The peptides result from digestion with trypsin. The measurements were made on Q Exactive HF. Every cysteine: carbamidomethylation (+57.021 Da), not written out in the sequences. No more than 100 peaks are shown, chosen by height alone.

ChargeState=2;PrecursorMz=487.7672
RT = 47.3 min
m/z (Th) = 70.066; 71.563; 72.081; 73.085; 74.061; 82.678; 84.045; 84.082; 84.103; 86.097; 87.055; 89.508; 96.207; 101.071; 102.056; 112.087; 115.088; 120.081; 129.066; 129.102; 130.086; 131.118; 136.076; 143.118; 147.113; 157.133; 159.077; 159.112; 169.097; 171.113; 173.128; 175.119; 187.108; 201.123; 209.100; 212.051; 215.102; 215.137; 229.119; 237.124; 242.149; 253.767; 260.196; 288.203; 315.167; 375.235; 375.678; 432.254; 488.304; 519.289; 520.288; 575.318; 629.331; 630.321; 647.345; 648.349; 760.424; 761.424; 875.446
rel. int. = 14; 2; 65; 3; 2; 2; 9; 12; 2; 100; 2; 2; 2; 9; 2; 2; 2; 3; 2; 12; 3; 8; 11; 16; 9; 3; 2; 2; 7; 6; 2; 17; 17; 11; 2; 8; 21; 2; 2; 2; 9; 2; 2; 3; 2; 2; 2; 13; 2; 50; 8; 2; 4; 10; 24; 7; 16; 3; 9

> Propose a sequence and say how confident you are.
VDLQSGSIR
Reliability: 0.99

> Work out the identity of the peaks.
immonium V = 72.081; immonium V M+1 = 73.085; immonium Q-NH3 = 84.045; immonium L/I = 86.097; immonium Q = 101.071; immonium R-NH3 = 112.087; internal SI-CO = 173.128; y1 = 175.119; a2 = 187.108; internal SI = 201.123; b2 = 215.102; internal DL = 229.119; internal LQ = 242.149; y2 = 288.203; y6-H2O++ = 315.167; y3 = 375.235; y4 = 432.254; y5 = 519.289; y5 M+1 = 520.288; y6-H2O = 629.331; y6-NH3 = 630.321; y6 = 647.345; y6 M+1 = 648.349; y7 = 760.424; y7 M+1 = 761.424